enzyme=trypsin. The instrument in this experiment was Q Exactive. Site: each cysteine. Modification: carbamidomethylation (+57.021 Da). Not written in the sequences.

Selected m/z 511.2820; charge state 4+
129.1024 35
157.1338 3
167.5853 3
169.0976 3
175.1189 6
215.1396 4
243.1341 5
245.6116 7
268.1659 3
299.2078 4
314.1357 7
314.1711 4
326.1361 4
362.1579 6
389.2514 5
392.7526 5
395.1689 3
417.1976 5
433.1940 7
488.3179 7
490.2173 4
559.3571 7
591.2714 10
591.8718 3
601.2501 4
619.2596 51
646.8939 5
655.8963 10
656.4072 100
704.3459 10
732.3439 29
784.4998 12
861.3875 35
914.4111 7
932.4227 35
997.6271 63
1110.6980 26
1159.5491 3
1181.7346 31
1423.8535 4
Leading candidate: HSHAGELEALGGVKPAVLTR, probability 99%
Chemical formula: C89H148N28O27 | Calculated mass: 2041.1069 Da | Precursor mass error: -3.9 ppm | Share of listed intensity explained: 87% | Cleavages seen: 15 of 19 | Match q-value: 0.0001
Assignments:
ion	m/z
int(PA)	169.0976
y1	175.1189
int(LT)	215.1396
int(EL)	243.1341
b5^2	245.6116
int(PAV)	268.1659
int(LEA)	314.1711
b3	362.1579
y3	389.2514
y7^2	392.7526
int(HAGE)	395.1689
b4	433.1940
y4	488.3179
b5	490.2173
y5	559.3571
b6-18	601.2501
b6	619.2596
y13-18^2	646.8939
y13^2	655.8963
y6	656.4072
a7	704.3459
b7	732.3439
y7	784.4998
b8	861.3875
b9-18	914.4111
b9	932.4227
y10	997.6271
y11	1110.6980
b12	1159.5491
y12	1181.7346
y14	1423.8535